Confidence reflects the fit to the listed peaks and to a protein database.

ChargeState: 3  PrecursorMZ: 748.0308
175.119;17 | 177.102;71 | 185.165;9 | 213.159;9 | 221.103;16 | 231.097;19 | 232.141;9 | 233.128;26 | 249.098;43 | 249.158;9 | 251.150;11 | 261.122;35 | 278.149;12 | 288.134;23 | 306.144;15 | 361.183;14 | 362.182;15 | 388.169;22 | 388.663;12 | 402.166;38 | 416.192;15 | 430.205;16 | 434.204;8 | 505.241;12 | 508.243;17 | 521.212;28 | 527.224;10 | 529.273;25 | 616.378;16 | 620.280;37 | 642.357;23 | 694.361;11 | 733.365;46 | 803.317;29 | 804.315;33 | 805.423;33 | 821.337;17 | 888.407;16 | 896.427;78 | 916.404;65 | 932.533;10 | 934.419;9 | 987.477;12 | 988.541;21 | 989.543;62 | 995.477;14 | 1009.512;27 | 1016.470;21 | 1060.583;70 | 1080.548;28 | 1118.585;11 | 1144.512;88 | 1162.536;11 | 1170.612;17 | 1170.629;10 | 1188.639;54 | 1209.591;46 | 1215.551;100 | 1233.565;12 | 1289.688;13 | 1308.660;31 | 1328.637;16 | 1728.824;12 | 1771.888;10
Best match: QHLC(+47.98)GPHLVEALYLVC(+57.02)GER
Certainty: fairly confident
Modifications: trioxidation on C4 and carbamidomethylation on C16
Molecular formula: C96H152N28O30S2
Mass error: +1.6 ppm
Intensity explained: 54%
Bonds covered: 11 of 18
From protein: Insulin-1 (Ins1, P01325)
Protein positions: 28-46
Taxon: Mus musculus
Observed mass: 2241.071 Da
Residues whose order the peaks leave open: Q1-H7, G17-E18
Assigned peaks:
y_1+	175.119
internal LV-CO	185.165
internal LV	213.159
b_2-NH3+	249.098
internal HL	251.150
y_3+	361.183
b_3-NH3+	362.182
b_7-H2O++	402.166
b_9-H2O++	508.243
y_4+	521.212
y_5+	620.280
y_6+	733.365
b_7-H2O+	803.317
b_7-NH3+	804.315
b_7+	821.337
y_7+	896.427
b_8-H2O+	916.404
b_8+	934.419
y_8+	1009.512
b_9-NH3+	1016.470
y_9+	1080.548
b_10-H2O+	1144.512
b_10+	1162.536
y_10+	1209.591
b_11-H2O+	1215.551
b_11+	1233.565
y_11+	1308.660
b_12-H2O+	1328.637

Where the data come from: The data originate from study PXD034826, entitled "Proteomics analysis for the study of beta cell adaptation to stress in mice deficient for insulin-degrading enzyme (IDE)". Taxonomy: Mus musculus. Sample conditions: strain: NOD; material: pancreatic islets. Enzyme: trypsin. Run on timsTOF. Fragments with a clear isotope pattern were recalculated as singly charged ions.